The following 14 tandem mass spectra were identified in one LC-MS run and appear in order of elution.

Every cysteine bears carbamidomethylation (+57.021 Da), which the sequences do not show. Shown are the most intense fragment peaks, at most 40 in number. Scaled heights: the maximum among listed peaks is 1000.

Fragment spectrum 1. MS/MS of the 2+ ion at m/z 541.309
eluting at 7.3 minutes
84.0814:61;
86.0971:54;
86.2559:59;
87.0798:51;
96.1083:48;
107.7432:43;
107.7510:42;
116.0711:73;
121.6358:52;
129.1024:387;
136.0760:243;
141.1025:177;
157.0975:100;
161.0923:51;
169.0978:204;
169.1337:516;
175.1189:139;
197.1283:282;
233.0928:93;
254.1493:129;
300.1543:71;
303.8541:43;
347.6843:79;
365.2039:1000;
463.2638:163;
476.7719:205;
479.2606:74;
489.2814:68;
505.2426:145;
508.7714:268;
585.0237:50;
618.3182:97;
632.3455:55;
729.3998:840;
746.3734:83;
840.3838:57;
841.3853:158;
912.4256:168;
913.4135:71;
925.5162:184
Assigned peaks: y1 +R (175.1189), y5 (632.3455), y6 +P (729.3998), y6^2 (365.2039), y8 +PV (925.5162), y8^2 (463.2638), b2 +GV (157.0975), b3 +P (254.1493), a2 (129.1024), internal-VP-CO (169.1337), internal-VP (197.1283), imm K-NH3 (84.0814)
Possible identities: {"GVPVPQSNKR": "99%"}
Share of listed intensity explained: 58%; Measured neutral mass: 1080.603 Da; Residues the ladder does not order: G1-V2, Q6-K9

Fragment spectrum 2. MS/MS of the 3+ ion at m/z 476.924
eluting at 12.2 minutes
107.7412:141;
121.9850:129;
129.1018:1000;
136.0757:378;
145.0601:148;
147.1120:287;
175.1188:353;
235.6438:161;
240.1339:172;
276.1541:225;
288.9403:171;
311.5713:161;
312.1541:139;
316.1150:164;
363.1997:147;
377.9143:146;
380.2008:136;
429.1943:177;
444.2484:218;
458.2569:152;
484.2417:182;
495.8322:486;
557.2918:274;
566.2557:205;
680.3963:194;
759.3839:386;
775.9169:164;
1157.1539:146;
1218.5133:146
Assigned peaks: y1 +K (147.1120), y2 +E (276.1541), y6 (759.3839), b5 (557.2918), y1-H2O (129.1018)
Possible identities: {"KLDEALPEKEEK": "90%"}
Share of listed intensity explained: 32%; Measured neutral mass: 1427.750 Da; Residues the ladder does not order: K1-A5, P7-E10

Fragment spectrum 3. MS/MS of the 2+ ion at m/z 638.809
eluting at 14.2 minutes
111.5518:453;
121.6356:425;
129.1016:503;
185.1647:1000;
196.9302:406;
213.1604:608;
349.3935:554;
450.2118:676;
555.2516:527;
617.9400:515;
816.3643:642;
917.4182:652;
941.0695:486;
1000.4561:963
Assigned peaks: y6 (816.3643), y7 +T (917.4182), b2 +VI (213.1604), y7-H2O^2 (450.2118), y8-CH4SO (1000.4561), a2 (185.1647)
Possible identities: {"VIM(+15.99)TNFNHER": "90%"}
Share of listed intensity explained: 54%; Measured neutral mass: 1275.603 Da; Residues the ladder does not order: V1-I2, N5-R10

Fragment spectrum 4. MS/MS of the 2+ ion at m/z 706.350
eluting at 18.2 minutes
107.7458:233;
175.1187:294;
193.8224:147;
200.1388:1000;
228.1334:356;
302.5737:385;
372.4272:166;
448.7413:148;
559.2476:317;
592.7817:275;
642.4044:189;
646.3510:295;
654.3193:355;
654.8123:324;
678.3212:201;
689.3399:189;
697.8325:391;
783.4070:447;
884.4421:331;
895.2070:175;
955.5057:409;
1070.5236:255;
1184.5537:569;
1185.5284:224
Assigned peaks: y1 +R (175.1187), y5 (646.3510), y6 +H (783.4070), y7 +T (884.4421), y8 +A (955.5057), y9 +D (1070.5236), y10 +N (1184.5537), y10^2 (592.7817), b2 +NL (228.1334), a2 (200.1388), precursor-NH3^2 (697.8325)
Possible identities: {"NLNDATHTQLER": "99%"}
Share of listed intensity explained: 60%; Measured neutral mass: 1410.685 Da; Residues the ladder does not order: N1-L2, T8-E11

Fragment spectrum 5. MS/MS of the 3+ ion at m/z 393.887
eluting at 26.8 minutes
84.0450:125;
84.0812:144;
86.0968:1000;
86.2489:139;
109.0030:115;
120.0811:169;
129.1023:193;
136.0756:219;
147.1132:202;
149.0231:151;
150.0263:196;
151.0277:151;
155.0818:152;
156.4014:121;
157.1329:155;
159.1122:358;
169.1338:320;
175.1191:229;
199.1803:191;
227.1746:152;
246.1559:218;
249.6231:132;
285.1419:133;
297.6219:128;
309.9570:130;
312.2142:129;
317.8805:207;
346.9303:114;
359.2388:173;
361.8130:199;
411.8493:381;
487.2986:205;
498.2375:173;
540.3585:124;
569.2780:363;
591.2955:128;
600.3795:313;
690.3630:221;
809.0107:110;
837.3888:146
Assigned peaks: y1 +R (175.1191), y2 +A (246.1559), y4 +HD (498.2375), y4^2 (249.6231), y5 +A (569.2780), y5^2 (285.1419), imm E-H2O (84.0450), imm L/I (86.0968)
Possible identities: {"EAALLIAHDAR": "90%"}
Share of listed intensity explained: 29%; Measured neutral mass: 1178.639 Da; Residues the ladder does not order: E1-I6, H8-D9

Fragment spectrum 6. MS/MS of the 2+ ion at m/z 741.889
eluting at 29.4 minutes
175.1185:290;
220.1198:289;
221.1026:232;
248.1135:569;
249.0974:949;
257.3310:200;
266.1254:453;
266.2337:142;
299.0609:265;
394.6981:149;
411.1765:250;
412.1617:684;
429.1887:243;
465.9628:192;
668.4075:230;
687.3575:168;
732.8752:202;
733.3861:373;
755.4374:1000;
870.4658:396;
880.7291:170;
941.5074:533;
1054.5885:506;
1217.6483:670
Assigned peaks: y1 +R (175.1185), y6 (668.4075), y7 +S (755.4374), y8 +D (870.4658), y9 +A (941.5074), y10 +L (1054.5885), y11 +Y (1217.6483), b2 +QH (266.1254), b3 +Y (429.1887), b2-H2O (248.1135), b2-NH3 (249.0974), b3-H2O (411.1765), b3-NH3 (412.1617), precursor-H2O^2 (732.8752)
Possible identities: {"QHYLADSPPTVVR": "99%"}
Share of listed intensity explained: 76%; Measured neutral mass: 1481.763 Da; Residues the ladder does not order: Q1-H2, P8-V12

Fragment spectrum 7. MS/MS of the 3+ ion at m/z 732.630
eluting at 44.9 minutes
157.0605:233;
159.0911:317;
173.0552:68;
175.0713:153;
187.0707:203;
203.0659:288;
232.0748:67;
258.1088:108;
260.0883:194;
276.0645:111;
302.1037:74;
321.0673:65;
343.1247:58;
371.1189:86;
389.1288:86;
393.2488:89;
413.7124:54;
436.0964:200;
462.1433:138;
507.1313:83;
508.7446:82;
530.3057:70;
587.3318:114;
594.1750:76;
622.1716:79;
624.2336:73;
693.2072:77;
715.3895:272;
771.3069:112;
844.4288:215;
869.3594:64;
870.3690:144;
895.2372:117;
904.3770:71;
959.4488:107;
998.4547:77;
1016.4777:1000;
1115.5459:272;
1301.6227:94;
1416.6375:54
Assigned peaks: y3 +FVK (393.2488), y4 +H (530.3057), y5 +G (587.3318), y7 +GA (715.3895), y8 +E (844.4288), y9 +D (959.4488), y10 +G (1016.4777), y10^2 (508.7446), y11 +V (1115.5459), y12 +W (1301.6227), y13 +D (1416.6375), y16^2 +ACC (904.3770), b2 +SD (203.0659), b3 +G (260.0883), b4 +E (389.1288), y8-H2O^2 (413.7124), b4-H2O (371.1189), a2 (175.0713), internal-DG (173.0552), internal-GE (187.0707), internal-AC (232.0748), internal-GEA (258.1088), internal-CD (276.0645), internal-CC (321.0673), internal-CCD (436.0964), internal-CDW (462.1433), internal-ACCD (507.1313), internal-CCDW (622.1716), imm W (159.0911)
Possible identities: {"SDGEACCDWVGDEGAGHFVK": "99%"}
Share of listed intensity explained: 81%; Measured neutral mass: 2194.868 Da; Residues the ladder does not order: S1-D2, A5-C7, G14-A15, F18-K20

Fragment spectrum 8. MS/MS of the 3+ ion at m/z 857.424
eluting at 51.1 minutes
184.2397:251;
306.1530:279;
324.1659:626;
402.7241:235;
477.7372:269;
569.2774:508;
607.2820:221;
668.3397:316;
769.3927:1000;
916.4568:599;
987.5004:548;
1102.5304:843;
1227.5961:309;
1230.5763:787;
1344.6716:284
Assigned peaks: y4 (569.2774), y5 +V (668.3397), y6 +T (769.3927), y7 +F (916.4568), y8 +A (987.5004), y9 +D (1102.5304), y10 +Q (1230.5763), b3 +SVH (324.1659), b10 (1227.5961), y10-NH3^2 (607.2820), b3-H2O (306.1530)
Possible identities: {"SVHLKEEQEFLQDAFTVHQER": "90%"}
Share of listed intensity explained: 85%; Measured neutral mass: 2569.250 Da; Residues the ladder does not order: S1-H3, L4-F10, H18-R21

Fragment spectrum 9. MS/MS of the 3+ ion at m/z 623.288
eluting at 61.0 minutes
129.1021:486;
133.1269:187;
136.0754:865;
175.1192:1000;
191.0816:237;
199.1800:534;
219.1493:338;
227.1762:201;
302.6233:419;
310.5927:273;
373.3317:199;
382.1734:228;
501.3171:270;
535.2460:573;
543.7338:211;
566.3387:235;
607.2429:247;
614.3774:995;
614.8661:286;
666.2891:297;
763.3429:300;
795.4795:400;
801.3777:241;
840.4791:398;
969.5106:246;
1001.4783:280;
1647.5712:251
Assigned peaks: y1 +R (175.1192), y5 (535.2460), y6 +M (666.2891), y7 +P (763.3429), y7^2 (382.1734), imm Y (136.0754)
Possible identities: {"YWLSHMLSSPMASSDR": "90%"}
Share of listed intensity explained: 32%; Measured neutral mass: 1866.842 Da; Residues the ladder does not order: Y1-S9, A12-D15

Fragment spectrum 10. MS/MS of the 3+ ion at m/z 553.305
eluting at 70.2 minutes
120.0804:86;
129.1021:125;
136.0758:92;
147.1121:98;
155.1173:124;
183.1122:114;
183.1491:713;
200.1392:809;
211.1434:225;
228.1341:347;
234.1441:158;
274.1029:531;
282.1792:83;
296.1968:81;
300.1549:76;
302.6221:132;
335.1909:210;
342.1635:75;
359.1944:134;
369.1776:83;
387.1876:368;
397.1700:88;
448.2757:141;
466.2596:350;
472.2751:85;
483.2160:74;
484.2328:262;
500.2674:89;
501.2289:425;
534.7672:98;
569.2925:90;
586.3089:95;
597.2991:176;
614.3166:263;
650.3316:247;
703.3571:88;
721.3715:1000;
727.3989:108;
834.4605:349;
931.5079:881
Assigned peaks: y1 +K (147.1121), y2 +S (234.1441), y3 +T (335.1909), y4 +I (448.2757), y6 +SD (650.3316), y7 +A (721.3715), y8 +I (834.4605), y9 +P (931.5079), y9^2 (466.2596), b2 +NI (228.1341), b5 +SGE (501.2289), b6 +I (614.3166), b7 +I (727.3989), y1-H2O (129.1021), y7-H2O (703.3571), b5-H2O (483.2160), a2 (200.1392), internal-IP-CO (183.1491), internal-IP (211.1434), internal-SGE (274.1029), internal-PIA (282.1792), internal-GEI (300.1549), internal-ISGE (387.1876)
Possible identities: {"NISGEIIPIASDITSK": "99%"}
Share of listed intensity explained: 80%; Measured neutral mass: 1656.893 Da; Residues the ladder does not order: N1-I2, S3-E5, S11-D12

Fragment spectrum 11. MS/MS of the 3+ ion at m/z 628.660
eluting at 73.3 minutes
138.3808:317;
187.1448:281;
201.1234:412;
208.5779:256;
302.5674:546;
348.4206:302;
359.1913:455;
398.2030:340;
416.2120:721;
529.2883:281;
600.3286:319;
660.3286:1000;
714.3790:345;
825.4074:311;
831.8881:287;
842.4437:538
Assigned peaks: y3 +PDK (359.1913), y4 +G (416.2120), y5 +L (529.2883), y6 +A (600.3286), y7 +N (714.3790), y8 +Q (842.4437), y4-H2O (398.2030), y8-NH3 (825.4074), internal-SI (201.1234)
Possible identities: {"EGGSIGVTLDIQNALGPDK": "90%"}
Share of listed intensity explained: 55%; Measured neutral mass: 1882.958 Da; Residues the ladder does not order: E1-I11, P17-K19

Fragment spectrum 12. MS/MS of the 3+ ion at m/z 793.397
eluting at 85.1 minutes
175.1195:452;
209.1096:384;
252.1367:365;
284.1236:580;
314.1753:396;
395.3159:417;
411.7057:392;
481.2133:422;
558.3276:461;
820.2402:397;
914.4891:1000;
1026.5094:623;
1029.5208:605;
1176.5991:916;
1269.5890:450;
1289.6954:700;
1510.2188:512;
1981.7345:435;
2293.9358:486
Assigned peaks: y1 +R (175.1195), y5 (558.3276), y8 +NEL (914.4891), y9 +D (1029.5208), y10 +F (1176.5991), y11 +L (1289.6954), y17^2 (1026.5094), internal-PAD (284.1236)
Possible identities: {"TGPADAFWDKLFDNELNGLVR": "90%"}
Share of listed intensity explained: 53%; Measured neutral mass: 2377.169 Da; Residues the ladder does not order: T1-A4, D5-K10, N14-L16, N17-V20

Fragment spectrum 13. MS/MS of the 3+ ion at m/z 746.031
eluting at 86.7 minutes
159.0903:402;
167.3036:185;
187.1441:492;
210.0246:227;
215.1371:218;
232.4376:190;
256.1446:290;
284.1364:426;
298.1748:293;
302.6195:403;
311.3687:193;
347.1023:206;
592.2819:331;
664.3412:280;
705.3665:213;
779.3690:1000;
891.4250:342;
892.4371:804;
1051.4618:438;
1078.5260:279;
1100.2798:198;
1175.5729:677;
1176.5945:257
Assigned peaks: y5 (664.3412), y6 +D (779.3690), y7 +I (892.4371), y8 +W (1078.5260), y9 +P (1175.5729), b3-H2O (298.1748), internal-TL-CO (187.1441), internal-TL (215.1371), internal-PW-CO (256.1446), internal-PW (284.1364), imm W (159.0903)
Possible identities: {"TTLWMGELEPWIDENFVR": "90%"}
Share of listed intensity explained: 62%; Measured neutral mass: 2235.071 Da; Residues the ladder does not order: T1-E9, E14-R18

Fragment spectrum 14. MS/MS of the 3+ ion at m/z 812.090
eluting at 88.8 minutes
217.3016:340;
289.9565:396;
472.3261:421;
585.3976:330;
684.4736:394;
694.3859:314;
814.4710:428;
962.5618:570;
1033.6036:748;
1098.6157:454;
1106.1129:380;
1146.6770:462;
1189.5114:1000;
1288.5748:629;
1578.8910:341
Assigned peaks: y4 (472.3261), y5 +L (585.3976), y6 +V (684.4736), y8 +DY (962.5618), y9 +A (1033.6036), y10 +L (1146.6770), b11 (1189.5114), b12 +V (1288.5748)
Possible identities: {"KLEDISDADSDVLADYVLALIR": "90%"}
Share of listed intensity explained: 63%; Measured neutral mass: 2433.248 Da; Residues the ladder does not order: K1-D11, D15-Y16, A19-R22

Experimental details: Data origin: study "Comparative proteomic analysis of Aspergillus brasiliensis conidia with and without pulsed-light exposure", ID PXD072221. The sample material stems from Aspergillus brasiliensis CBS 101740. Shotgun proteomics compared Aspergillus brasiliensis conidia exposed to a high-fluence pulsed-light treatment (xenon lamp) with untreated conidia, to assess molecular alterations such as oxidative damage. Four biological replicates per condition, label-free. Proteins briefly migrated in SDS-PAGE, excised as a single band, cysteines alkylated, trypsin digested; label-free LC-MS/MS on a Q Exactive HF. The sample: strain: CBS 101740; material: conidia; treatment: untreated control; dose: 0 J/cm2. Proteolysis was carried out with trypsin. Tandem mass spectra were obtained on Q Exactive HF.